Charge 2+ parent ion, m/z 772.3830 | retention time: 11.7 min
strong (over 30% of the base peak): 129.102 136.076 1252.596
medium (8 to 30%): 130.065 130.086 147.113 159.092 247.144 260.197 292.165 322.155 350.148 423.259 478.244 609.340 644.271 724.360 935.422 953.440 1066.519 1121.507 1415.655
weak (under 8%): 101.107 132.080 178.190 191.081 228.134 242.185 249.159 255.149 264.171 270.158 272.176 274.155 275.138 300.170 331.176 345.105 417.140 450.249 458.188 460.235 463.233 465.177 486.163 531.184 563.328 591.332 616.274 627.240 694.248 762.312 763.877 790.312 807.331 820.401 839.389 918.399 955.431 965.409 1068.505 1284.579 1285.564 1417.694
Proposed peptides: {"KYWLNDDWYLK": "near certain"}
Matched intensity: 85%
Measured neutral mass: 1542.751 Da
Peaks accounted for: a1 (101.107), y1-H2O (129.102), y1-NH3 (130.086), imm. Y (136.076), y1 (147.113), imm. W (159.092), internal LN (228.134), y2-H2O (242.185), y2 (260.197), a2 (264.171), internal WL-CO (272.176), b2-H2O (274.155), b2-NH3 (275.138), b2 (292.165), internal WL (300.170), internal YW-CO (322.155), internal NDD (345.105), internal YW (350.148), internal DDW (417.140), y3 (423.259), a3 (450.249), internal LNDD (458.188), b3-H2O (460.235), internal YWL (463.233), internal DWY (465.177), b3 (478.244), internal NDDW (531.184), b4 (591.332), y4 (609.340), y5 (724.360), p-NH3++ (763.877), b6 (820.401), y6 (839.389), b7-NH3 (918.399), b7 (935.422), y7 (953.440), y8 (1066.519), b8 (1121.507), y9 (1252.596), b9 (1284.579), y10 (1415.655)

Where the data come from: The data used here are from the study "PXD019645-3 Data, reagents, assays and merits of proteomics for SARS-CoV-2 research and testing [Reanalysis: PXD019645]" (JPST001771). Sample details: material: cells. The protein sample was treated with trypsin for digestion. Data were collected on Orbitrap Fusion Lumos.